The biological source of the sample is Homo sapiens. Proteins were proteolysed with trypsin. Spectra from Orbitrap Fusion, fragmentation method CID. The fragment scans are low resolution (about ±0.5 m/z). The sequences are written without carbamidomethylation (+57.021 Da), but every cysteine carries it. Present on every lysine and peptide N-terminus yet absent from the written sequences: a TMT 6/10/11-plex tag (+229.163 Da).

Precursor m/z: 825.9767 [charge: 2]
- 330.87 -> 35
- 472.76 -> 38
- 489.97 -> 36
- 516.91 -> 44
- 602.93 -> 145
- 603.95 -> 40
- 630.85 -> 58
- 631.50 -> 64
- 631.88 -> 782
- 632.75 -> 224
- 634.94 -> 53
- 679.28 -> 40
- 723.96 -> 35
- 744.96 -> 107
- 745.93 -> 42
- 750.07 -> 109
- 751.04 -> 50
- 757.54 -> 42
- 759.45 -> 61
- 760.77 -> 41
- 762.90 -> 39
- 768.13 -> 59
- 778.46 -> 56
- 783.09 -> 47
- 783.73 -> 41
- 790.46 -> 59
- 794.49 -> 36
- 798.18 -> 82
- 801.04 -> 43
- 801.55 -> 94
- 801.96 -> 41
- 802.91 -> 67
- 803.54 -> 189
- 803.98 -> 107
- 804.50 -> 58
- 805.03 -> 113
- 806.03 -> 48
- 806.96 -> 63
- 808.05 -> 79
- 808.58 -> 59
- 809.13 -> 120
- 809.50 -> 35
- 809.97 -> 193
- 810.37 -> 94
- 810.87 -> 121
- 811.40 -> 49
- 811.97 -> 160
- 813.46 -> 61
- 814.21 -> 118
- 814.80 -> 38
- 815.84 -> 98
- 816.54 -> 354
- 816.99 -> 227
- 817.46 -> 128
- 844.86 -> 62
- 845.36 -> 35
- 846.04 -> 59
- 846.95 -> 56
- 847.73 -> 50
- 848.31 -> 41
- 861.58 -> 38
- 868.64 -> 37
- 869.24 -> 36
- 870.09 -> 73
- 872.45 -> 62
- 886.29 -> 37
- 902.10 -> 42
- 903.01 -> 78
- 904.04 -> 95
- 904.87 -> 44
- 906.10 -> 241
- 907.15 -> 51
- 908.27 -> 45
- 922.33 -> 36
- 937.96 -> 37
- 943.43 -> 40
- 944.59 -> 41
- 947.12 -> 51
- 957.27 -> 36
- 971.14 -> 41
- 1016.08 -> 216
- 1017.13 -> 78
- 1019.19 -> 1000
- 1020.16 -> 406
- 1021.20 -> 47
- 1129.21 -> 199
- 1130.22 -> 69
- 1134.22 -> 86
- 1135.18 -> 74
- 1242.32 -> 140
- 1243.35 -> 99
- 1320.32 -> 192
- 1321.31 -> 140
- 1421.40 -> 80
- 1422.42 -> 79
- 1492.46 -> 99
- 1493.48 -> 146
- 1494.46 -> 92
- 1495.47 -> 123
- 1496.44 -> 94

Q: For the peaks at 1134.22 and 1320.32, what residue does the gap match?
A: The gap equals 186.10 and corresponds to tryptophan (W), which has a residue mass of 186.08.

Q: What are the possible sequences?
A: TWDLTGLLLFSR, 95%

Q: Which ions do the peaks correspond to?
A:
330.87 b1
516.91 b2
631.88 b3
632.75 b3 isotope
634.94 y5
744.96 b4
745.93 b4 isotope
805.03 y7
806.03 y7 isotope
816.54 precursor-H2O 2+
903.01 b6
906.10 y8
907.15 y8 isotope
1016.08 b7
1017.13 b7 isotope
1019.19 y9
1020.16 y9 isotope
1129.21 b8
1130.22 b8 isotope
1134.22 y10
1135.18 y10 isotope
1242.32 b9
1243.35 b9 isotope
1320.32 y11
1321.31 y11 isotope

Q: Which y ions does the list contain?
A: y5, y7, y8, y9, y10 and y11.